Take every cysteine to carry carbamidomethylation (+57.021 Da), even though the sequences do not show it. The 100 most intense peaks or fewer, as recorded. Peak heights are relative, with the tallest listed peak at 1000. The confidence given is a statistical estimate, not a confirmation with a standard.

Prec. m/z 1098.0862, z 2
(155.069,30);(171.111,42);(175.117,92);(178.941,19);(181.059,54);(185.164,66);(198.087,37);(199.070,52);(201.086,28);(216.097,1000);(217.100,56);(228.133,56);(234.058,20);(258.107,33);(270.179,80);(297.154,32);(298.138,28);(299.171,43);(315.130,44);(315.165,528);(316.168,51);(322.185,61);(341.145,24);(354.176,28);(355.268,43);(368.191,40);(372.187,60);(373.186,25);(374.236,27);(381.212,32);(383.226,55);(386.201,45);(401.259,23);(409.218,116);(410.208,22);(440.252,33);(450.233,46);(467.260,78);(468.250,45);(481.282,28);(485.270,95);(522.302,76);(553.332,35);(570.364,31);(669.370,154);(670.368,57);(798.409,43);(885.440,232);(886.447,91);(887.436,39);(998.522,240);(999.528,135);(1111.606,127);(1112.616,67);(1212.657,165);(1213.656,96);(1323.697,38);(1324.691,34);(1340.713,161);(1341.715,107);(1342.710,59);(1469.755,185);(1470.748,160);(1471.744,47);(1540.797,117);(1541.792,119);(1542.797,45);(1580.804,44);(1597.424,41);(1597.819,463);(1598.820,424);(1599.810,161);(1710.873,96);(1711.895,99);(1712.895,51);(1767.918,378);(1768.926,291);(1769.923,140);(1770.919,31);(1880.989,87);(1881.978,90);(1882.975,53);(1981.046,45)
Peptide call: SQVIGLGAEQTILSEFLSFR [99%]
Elemental formula: C99H159N25O31; Monoisotopic mass: 2194.1634 Da; Error: -2.5 ppm; Share of listed intensity explained: 86%; Protein: PorV/PorQ family protein (NITMOv2_2288, A0A0K2GCV8)
Explained peaks: 171.111 internal IG | 175.117 y1+ | 198.087 b2-H2O+ | 199.070 b2-NH3+ | 201.086 internal AE | 216.097 b2+ | 217.100 b2+ isotope | 228.133 internal QV | 258.107 internal EQ | 270.179 internal VIG | 297.154 b3-H2O+ | 298.138 b3-NH3+ | 299.171 internal GLGA | 315.165 b3+ | 316.168 b3+ isotope | 322.185 y2+ | 409.218 y3+ | 467.260 b5-H2O+ | 468.250 b5-NH3+ | 485.270 b5+ | 522.302 y4+ | 669.370 y5+ | 670.368 y5+ isotope | 798.409 y6+ | 885.440 y7+ | 886.447 y7+ isotope | 998.522 y8+ | 999.528 y8+ isotope | 1111.606 y9+ | 1112.616 y9+ isotope | 1212.657 y10+ | 1213.656 y10+ isotope | 1323.697 y11-NH3+ | 1324.691 y11-NH3+ isotope | 1340.713 y11+ | 1341.715 y11+ isotope | 1342.710 y11+ 2nd isotope | 1469.755 y12+ | 1470.748 y12+ isotope | 1471.744 y12+ 2nd isotope | 1540.797 y13+ | 1541.792 y13+ isotope | 1542.797 y13+ 2nd isotope | 1580.804 y14-NH3+ | 1597.819 y14+ | 1598.820 y14+ isotope | 1599.810 y14+ 2nd isotope | 1767.918 y16+ | 1768.926 y16+ isotope | 1769.923 y16+ 2nd isotope | 1770.919 y16+ 3rd isotope | 1880.989 y17+ | 1881.978 y17+ isotope | 1882.975 y17+ 2nd isotope

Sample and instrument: The sample analysed here came from Nitrospira moscoviensis. Recorded for this sample: run type: fraction series; strain: M-1; genome: NZ_CP011801.1; material: cells; medium: NOB mineral salts medium with nitrite; setting: membrane bioreactor, steady state; extract: soluble protein fraction, high pH reversed-phase fractionated; fraction: high pH fraction 7. Digestion of the proteins employed trypsin. These spectra were measured on Q Exactive.